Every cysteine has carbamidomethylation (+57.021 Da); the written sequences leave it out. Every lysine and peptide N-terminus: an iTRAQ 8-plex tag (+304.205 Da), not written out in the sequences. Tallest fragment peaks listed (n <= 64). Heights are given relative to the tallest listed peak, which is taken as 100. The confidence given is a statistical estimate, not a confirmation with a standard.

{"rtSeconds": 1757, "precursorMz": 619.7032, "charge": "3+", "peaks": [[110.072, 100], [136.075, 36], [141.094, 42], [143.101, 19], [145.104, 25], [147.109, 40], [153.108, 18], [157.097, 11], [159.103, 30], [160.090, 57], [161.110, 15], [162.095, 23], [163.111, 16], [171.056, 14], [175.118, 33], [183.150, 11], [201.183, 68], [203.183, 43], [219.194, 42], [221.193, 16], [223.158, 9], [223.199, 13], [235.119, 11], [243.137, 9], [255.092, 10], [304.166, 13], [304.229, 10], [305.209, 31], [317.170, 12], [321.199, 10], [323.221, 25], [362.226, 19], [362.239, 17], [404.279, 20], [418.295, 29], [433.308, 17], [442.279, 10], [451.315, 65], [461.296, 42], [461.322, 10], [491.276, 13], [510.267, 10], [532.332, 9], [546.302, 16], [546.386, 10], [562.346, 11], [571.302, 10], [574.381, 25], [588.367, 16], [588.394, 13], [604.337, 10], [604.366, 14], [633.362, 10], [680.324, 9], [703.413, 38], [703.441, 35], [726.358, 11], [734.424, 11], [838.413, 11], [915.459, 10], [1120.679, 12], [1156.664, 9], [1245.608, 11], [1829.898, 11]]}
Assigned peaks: y1 +K (451.32), y2 +H (588.37), b1 +G (362.24), b2 +V (461.30), b3 +L (574.38), b4 +E (703.44), b8 (1156.66), y8-H2O++ (633.36), a2 (433.31), a3 (546.39), imm(H) (110.07), intact tag (305.21)
Sequence: GVLEPLENLHK, probability 0.99
PTMs: only the fixed ones | Intensity explained: 27% | Bond coverage: 7 of 10 | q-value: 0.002 | Protein: Protein TANC2 (Tanc2, A2A690)

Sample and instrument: This one is from Mus musculus. Sample conditions: material: cultured fibroblast cells; time: 24 h treatment; medium: DMEM with 10% fetal bovine serum; mixed in run: normal NIH-3T3 and Ras-transformed NIH-3T3 cells treated with vehicle (DMSO), geldanamycin, PU-H71 or pochoxime A. Proteolysis: trypsin. Measurements were performed with TripleTOF 5600 as the instrument.